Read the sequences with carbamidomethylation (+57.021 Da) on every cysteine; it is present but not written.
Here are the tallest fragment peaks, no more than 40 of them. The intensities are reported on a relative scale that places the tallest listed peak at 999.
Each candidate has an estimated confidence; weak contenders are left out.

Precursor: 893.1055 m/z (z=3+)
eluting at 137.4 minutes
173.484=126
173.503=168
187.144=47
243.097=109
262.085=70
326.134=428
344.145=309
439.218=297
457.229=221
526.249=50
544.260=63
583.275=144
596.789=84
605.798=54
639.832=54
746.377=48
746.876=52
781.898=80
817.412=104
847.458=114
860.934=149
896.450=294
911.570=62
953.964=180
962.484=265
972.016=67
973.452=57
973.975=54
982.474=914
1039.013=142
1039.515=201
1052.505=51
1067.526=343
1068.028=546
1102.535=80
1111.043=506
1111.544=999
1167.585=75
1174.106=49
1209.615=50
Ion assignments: 243.10 b2, 326.13 b3-H2O, 344.15 b3, 439.22 b4-H2O, 457.23 b4, 526.25 b5-H2O, 544.26 b5, 583.28 b6-H2O, 746.38 y16^2, 746.88 y16^2 13C, 781.90 y17^2, 817.41 y18^2, 860.93 y19^2, 896.45 y20^2, 953.96 y21^2, 982.47 y22^2, 1039.01 y23^2, 1039.52 y23^2 13C, 1067.53 y24^2, 1068.03 y24^2 13C, 1102.54 y25-NH3^2, 1111.04 y25^2, 1111.54 y25^2 13C, 1167.59 y26^2
Proposed sequence: (+42.01)-AETLSGLGDASAAGAAAVSSAASETGTRR (confidence 0.90)
Mods: acetylation on the N-terminus | Molecular formula: C107H181N35O45 | Precursor mass error: -0.2 ppm | Matched intensity: 82% | Backbone bonds with an ion: 12 of 28 | Source protein: Scaffold attachment factor B1 (Safb, D3YXK2) | Protein's organism: Mus musculus | Observed mass: 2676.295 Da | Order not fixed by the main ion series: A1-E2, G14-R29

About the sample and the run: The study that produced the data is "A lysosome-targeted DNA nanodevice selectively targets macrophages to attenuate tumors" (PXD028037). Material from Mus musculus was analysed. Proteins were digested with trypsin. Run on Orbitrap Fusion Lumos, fragmented with HCD.